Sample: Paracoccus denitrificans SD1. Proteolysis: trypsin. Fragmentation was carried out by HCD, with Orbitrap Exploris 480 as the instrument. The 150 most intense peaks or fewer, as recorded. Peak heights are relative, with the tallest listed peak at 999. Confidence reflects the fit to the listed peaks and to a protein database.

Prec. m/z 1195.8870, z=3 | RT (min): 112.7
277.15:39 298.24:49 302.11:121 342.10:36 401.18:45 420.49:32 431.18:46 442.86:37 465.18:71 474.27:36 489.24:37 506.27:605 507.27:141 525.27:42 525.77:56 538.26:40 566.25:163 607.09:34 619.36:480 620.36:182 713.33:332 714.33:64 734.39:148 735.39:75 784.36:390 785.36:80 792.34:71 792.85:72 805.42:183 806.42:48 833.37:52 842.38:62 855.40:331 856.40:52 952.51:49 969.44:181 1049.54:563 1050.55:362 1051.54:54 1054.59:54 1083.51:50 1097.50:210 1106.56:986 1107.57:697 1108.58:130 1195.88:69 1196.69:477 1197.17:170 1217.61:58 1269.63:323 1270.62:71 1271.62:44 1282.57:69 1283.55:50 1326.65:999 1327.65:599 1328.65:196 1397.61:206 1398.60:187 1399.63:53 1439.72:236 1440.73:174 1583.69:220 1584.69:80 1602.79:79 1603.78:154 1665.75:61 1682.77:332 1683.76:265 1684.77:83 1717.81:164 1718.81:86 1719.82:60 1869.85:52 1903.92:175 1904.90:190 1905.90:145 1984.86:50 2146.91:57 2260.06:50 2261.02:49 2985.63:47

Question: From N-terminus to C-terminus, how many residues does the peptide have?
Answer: Residues: 31.

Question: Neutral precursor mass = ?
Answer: It is 3584.639 Da, since (m/z − 1.00728) × 3 gives that value.

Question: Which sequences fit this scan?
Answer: HAEDLFAANQGQDWVWDYLGYGPFADLPAYR
Conf.: 0.99

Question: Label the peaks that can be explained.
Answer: y12 (1326.65) | y10 (1106.56) | y10 isotope (1107.57) | y4 (506.27) | y12 isotope (1327.65) | y9 (1049.54) | y5 (619.36) | b7 (784.36) | y9 isotope (1050.55) | b6 (713.33) | b15 (1682.77) | b8 (855.40) | y11 (1269.63) | b15 isotope (1683.76) | y13 (1439.72) | b14 (1583.69) | b10 (1097.50) | b13 (1397.61) | y12 2nd isotope (1328.65) | b13 isotope (1398.60) | y7 (805.42) | y5 isotope (620.36) | b9 (969.44) | y16 (1903.92) | y13 isotope (1440.73) | y15 (1717.81) | b5 (566.25) | y6 (734.39) | y4 isotope (507.27) | y10 2nd isotope (1108.58) | DW internal (302.11) | y15 isotope (1718.81) | b15 2nd isotope (1684.77) | b7 isotope (785.36) | b14 isotope (1584.69) | y14 (1602.79) | y6 isotope (735.39) | b14 2+ isotope (792.85) | y11 isotope (1270.62) | WDY internal (465.18) | b14 2+ (792.34) | precursor 3+ (1195.88) | b12 (1282.57) | b6 isotope (714.33) | y15 2nd isotope (1719.82) | b18 (2146.91) | y9 2nd isotope (1051.54) | b15-NH3 2+ (833.37) | b8 isotope (856.40) | y28 3+ (1083.51) | y7 isotope (806.42) | DWV internal (401.18) | y11 2nd isotope (1271.62) | y9 2+ (525.27) | a5 (538.26) | YL internal (277.15)